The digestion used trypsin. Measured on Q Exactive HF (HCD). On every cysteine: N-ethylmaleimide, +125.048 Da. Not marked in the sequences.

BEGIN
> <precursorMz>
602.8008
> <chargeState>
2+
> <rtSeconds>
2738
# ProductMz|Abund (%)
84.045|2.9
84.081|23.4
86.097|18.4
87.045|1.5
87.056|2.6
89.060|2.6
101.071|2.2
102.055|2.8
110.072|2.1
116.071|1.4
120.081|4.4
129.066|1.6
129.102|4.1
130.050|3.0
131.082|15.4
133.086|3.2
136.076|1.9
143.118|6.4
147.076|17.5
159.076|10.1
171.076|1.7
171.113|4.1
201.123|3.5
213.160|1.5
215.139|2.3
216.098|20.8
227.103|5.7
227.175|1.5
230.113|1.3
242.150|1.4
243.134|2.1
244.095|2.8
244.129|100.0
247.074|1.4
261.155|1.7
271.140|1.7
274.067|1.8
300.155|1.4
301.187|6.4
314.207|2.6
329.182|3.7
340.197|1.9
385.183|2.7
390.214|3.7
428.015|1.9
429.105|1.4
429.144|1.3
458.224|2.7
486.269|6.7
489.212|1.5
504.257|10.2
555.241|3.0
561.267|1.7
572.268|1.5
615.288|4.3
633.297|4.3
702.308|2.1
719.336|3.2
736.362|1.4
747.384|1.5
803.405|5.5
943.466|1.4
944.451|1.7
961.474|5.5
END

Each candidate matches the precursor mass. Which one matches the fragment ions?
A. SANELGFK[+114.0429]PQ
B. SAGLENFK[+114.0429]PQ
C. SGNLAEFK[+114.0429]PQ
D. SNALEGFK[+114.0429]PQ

Candidate B, SAGLENFK[+114.0429]PQ. Per candidate, the matched b and y ions number 7 for A, 11 for B, 6 for C and 6 for D.

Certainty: 99%
Labelled peaks:
147.076 y_1
244.129 y_2
486.269 y_3
747.384 y_5
159.076 b_2
216.098 b_3
329.182 b_4
458.224 b_5
572.268 b_6
719.336 b_7
961.474 b_8
129.066 y_1-H2O
130.050 y_1-NH3
227.103 y_2-NH3
555.241 b_6-NH3
702.308 b_7-NH3
943.466 b_8-H2O
944.451 b_8-NH3
131.082 a_2
301.187 a_4
143.118 internal-GL-CO
171.113 internal-GL
215.139 internal-LE-CO
242.150 internal-AGL
243.134 internal-LE
244.095 internal-EN
300.155 internal-GLE
340.197 internal-K[+114.0429]P
390.214 internal-FK[+114.0429]
504.257 internal-NFK[+114.0429]
633.297 internal-ENFK[+114.0429]
84.045 E-H2O immonium
86.097 L/I immonium
87.056 N immonium
101.071 Q immonium
102.055 E immonium
120.081 F immonium